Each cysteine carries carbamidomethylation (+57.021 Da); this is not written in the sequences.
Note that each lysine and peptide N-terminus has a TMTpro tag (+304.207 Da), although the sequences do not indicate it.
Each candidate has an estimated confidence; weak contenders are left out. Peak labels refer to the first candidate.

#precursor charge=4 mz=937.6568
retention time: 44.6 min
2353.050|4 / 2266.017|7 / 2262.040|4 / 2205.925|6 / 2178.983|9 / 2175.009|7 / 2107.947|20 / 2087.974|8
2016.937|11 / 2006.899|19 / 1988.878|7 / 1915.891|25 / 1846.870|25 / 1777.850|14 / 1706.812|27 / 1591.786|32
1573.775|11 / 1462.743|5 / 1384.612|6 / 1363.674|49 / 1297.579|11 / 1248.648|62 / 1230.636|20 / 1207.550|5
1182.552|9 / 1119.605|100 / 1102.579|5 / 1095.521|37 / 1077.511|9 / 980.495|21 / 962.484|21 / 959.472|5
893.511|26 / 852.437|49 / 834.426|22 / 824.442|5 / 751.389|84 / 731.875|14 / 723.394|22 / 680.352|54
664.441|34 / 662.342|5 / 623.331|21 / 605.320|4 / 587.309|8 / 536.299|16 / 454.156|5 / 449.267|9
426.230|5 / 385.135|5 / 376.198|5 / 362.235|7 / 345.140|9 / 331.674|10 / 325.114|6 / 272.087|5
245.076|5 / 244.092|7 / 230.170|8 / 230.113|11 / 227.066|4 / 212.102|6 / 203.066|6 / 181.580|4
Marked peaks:
203.066 internal DS
212.102 internal TQ-18
227.066 internal DE-18
230.113 internal TQ
244.092 internal QD
245.076 internal DE
345.140 internal TQD
362.235 b1
449.267 b2
536.299 b3
605.320 b4-18
623.331 b4
662.342 b5-18
664.441 y3
680.352 b5
723.394 a6
731.875 y11^2
751.389 b6
824.442 a7
834.426 b7-18
852.437 b7
893.511 y6
962.484 b8-18
980.495 b8
1077.511 b9-18
1095.521 b9
1102.579 y8-17
1119.605 y8
1182.552 b10
1230.636 y9-18
1248.648 y9
1297.579 b11
1363.674 y10
1384.612 b12
1462.743 y11
1573.775 y12-18
1591.786 y12
1706.812 y13
1777.850 y14
1846.870 y15-98
2006.899 y16-98
2107.947 y17-98
2178.983 y18-98
2205.925 y17
2266.017 y19-98
2353.050 y20-98
Sequences that fit:
#1 GSSSGATQDSDSSATCS(ph)ADEVDEPEGGDKGR: highly likely
Modified residues: phosphorylation on S17
Chemical formula: C131[13C]14H234N39[15N]4O68PS
Bond coverage: 22 of 30
Protein: Nuclear receptor corepressor 2 (Ncor2, Q9WU42)
Organism: Mus musculus
Measured neutral mass: 3746.598 Da

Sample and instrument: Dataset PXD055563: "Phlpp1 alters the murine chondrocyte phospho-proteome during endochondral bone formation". Sample: Mus musculus. Sample details: material: chondrocytes; extract: phosphopeptide enriched (Fe-NTA); fraction: 03. The peptides result from digestion with trypsin. Acquisition was done on Orbitrap Fusion Lumos.